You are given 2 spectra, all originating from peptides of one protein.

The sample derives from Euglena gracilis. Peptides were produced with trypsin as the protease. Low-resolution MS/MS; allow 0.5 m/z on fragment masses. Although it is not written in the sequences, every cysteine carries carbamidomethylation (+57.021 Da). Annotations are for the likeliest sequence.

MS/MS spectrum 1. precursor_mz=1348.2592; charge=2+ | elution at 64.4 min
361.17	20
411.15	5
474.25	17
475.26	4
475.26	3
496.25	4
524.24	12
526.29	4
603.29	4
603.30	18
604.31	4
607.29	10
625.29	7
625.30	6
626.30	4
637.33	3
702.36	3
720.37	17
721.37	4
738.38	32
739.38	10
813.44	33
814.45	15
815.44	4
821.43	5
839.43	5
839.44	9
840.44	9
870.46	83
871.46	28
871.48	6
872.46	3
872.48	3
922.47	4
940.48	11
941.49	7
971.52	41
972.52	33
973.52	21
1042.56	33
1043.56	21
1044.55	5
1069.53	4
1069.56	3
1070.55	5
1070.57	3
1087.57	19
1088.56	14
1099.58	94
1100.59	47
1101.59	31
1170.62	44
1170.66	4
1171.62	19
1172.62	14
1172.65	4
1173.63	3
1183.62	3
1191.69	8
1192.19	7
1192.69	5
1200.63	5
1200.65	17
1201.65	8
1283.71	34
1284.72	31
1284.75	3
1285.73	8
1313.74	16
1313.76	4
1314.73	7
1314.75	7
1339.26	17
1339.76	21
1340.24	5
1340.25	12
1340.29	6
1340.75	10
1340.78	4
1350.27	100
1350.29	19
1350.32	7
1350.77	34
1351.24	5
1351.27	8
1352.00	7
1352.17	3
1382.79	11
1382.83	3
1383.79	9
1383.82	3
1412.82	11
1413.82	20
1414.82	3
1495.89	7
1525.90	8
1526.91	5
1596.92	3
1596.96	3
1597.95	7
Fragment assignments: 361.17 = y2, 474.25 = y3, 603.30 = y4, 813.44 = y6, 870.46 = y7, 971.52 = y8, 1042.56 = y9, 1099.58 = y10, 1170.62 = y11, 1283.71 = y12, 1382.79 = y13, 1495.89 = y14, 1191.69 = y22^2, 411.15 = b4, 524.24 = b5, 625.29 = b6, 738.38 = b7, 839.44 = b8, 940.48 = b9, 1087.57 = b10, 1200.65 = b11, 1313.74 = b12, 1412.82 = b13, 1525.90 = b14, 1596.92 = b15, 607.29 = b6-H2O, 720.37 = b7-H2O, 821.43 = b8-H2O, 922.47 = b9-H2O, 1069.53 = b10-H2O, 496.25 = a5, 1339.26 = precursor-H2O^2, 475.26 = y3 iso1, 604.31 = y4 iso1, 739.38 = b7 iso1, 814.45 = y6 iso1, 871.46 = y7 iso1, 941.49 = b9 iso1, 1043.56 = y9 iso1, 1088.56 = b10 iso1, 1100.59 = y10 iso1, 1201.65 = b11 iso1, 1284.72 = y12 iso1, 1526.91 = b14 iso1
Plausible peptides:
* TPDPITLTTFLLVLAGATGPIELWR (99%)

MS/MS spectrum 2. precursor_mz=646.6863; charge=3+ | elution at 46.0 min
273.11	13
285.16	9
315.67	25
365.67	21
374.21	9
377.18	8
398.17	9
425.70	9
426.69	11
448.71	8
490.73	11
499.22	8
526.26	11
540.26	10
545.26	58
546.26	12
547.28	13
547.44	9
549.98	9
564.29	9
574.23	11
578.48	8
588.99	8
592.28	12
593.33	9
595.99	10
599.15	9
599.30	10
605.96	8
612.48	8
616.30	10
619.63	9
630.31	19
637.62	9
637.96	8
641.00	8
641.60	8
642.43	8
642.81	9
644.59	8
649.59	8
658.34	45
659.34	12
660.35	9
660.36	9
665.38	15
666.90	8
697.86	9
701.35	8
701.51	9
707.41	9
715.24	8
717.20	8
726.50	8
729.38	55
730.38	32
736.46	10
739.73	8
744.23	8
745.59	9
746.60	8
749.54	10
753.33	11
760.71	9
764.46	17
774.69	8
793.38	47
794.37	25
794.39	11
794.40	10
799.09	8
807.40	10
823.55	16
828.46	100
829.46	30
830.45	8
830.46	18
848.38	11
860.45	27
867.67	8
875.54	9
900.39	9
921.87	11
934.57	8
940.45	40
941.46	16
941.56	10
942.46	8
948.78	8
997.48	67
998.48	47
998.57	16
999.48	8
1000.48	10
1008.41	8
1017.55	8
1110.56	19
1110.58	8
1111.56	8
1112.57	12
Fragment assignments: 630.31 = y5, 793.38 = y6, 940.45 = y7, 997.48 = y8, 499.22 = y8^2, 1110.56 = y9, 398.17 = b4, 545.26 = b5, 273.11 = b5^2, 658.34 = b6, 729.38 = b7, 828.46 = b8, 701.35 = a7, 546.26 = b5 iso1, 659.34 = b6 iso1, 730.38 = b7 iso1, 794.37 = y6 iso1, 829.46 = b8 iso1, 998.48 = y8 iso1
Plausible peptides:
* GRLAM(ox)IAVLGFYFQHAK (99%)

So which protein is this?
Chloroplast light-harvesting complex I protein (Lhca9, A8HPE0).

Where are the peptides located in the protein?
TPDPITLTTFLLVLAGATGPIELWR (46-70), GRLAMIAVLGFYFQHAK (114-130).

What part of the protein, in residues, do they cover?
Of 556 residues, they cover 42 (8%).